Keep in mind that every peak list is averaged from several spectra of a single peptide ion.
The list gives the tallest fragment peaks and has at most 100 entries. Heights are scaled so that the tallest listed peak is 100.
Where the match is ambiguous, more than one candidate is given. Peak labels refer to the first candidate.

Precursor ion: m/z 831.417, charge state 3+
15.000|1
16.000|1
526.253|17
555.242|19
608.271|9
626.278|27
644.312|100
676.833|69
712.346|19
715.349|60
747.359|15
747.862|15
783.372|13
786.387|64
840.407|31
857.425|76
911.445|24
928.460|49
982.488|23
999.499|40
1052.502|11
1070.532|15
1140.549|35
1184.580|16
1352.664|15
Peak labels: 715.349 is y7 | 786.387 is y8 | 857.425 is y9 | 928.460 is y10 | 999.499 is y11 | 1070.532 is y12 | 1184.580 is y14 | 1352.664 is y16 | 676.833 is y16^2 | 712.346 is y17^2 | 840.407 is b11 | 911.445 is b12 | 982.488 is b13 | 1140.549 is b15 | 747.359 is y18-17^2 | 555.242 is b8-18 | 626.278 is b9-18 | 747.862 is y18-17^2 iso1
Ranked matches:
1. SVGSGGGAAPVAASAPAGGAAAAAAPAAEEK (confidence 0.90)
Modifications: none
Intensity explained: 80%
Bond coverage: 12 of 30
Residues the ladder does not order: S1-V11, P16-A17, A25-K31

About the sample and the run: The sample analysed here came from Zea mays. The spectra were recorded with CID fragmentation.